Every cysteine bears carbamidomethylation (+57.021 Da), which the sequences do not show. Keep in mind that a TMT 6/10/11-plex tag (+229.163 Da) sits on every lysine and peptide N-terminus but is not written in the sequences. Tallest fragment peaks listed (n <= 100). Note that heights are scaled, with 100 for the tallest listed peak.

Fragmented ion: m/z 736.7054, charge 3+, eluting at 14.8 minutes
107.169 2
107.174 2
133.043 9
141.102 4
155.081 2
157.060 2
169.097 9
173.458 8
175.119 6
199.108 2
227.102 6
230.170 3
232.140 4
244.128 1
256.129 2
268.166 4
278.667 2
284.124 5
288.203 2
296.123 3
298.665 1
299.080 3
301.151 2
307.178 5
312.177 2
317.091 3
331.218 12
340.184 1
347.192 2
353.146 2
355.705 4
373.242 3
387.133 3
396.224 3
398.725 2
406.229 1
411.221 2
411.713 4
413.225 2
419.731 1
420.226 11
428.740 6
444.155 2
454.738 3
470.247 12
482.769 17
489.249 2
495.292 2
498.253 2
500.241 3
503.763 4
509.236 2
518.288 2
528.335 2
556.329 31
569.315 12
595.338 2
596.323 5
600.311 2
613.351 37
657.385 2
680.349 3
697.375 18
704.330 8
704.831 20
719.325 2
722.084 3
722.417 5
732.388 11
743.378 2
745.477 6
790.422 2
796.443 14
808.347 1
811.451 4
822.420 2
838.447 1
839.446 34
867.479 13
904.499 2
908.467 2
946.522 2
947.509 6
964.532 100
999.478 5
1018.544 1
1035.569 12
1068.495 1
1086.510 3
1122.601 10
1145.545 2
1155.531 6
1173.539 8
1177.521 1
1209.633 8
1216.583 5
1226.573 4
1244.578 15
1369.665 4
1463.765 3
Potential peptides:
- TPQGPECSSAPAVQVGTHR	99%
PTMs: only the fixed ones
Molecular formula: C89[13C]4H151N28[15N]O31S
Calculated mass: 2207.0956 Da
Mass error: -0.6 ppm
Explained intensity: 75%
Bonds covered: 16 of 18
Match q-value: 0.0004
Observed mass: 2207.094 Da
Annotation:
m/z 133.04: immonium C(cam)
m/z 141.10: internal AP-CO
m/z 155.08: internal GP
m/z 169.10: internal AP
m/z 175.12: y1
m/z 199.11: internal PE-CO
m/z 227.10: internal PE
m/z 230.17: whole tag
m/z 256.13: internal SAP
m/z 268.17: internal PAV
m/z 284.12: internal GPE
m/z 312.18: y2
m/z 331.22: b1
m/z 340.18: y6-H2O++
m/z 387.13: internal PEC
m/z 396.22: internal PAVQ
m/z 398.73: y7++
m/z 413.23: y3
m/z 444.16: internal GPEC
m/z 470.25: y4
m/z 482.77: y9++
m/z 495.29: internal PAVQV
m/z 509.24: internal PQGPE
m/z 518.29: y10++
m/z 528.34: a3
m/z 556.33: b3
m/z 569.32: y5
m/z 595.34: b4-H2O
m/z 596.32: b4-NH3
m/z 613.35: b4
m/z 680.35: y6-NH3
m/z 697.38: y6
m/z 796.44: y7
m/z 811.45: a6
m/z 822.42: b6-NH3
m/z 839.45: b6
m/z 867.48: y8
m/z 946.52: y9-H2O
m/z 947.51: y9-NH3
m/z 964.53: y9
m/z 999.48: b7
m/z 1018.54: y10-NH3
m/z 1035.57: y10
m/z 1068.50: b8-H2O
m/z 1086.51: b8
m/z 1122.60: y11
m/z 1145.55: a9
m/z 1155.53: b9-H2O
m/z 1173.54: b9
m/z 1209.63: y12
m/z 1216.58: a10
m/z 1226.57: b10-H2O
m/z 1244.58: b10
m/z 1369.67: y13

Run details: Organism: Homo sapiens. The study asks why semen from a short ejaculatory abstinence gives better sperm quality and IVF outcomes. Normal men gave a semen sample after 3–7 days of abstinence and a second one after 1–3 hours, and sperm proteomes and protein lysine modifications were compared between the two abstinence periods. Sample details: material: sperm from semen; clinical group: normal. Digestion of the proteins employed trypsin. Data were collected with HCD fragmentation on Orbitrap Fusion.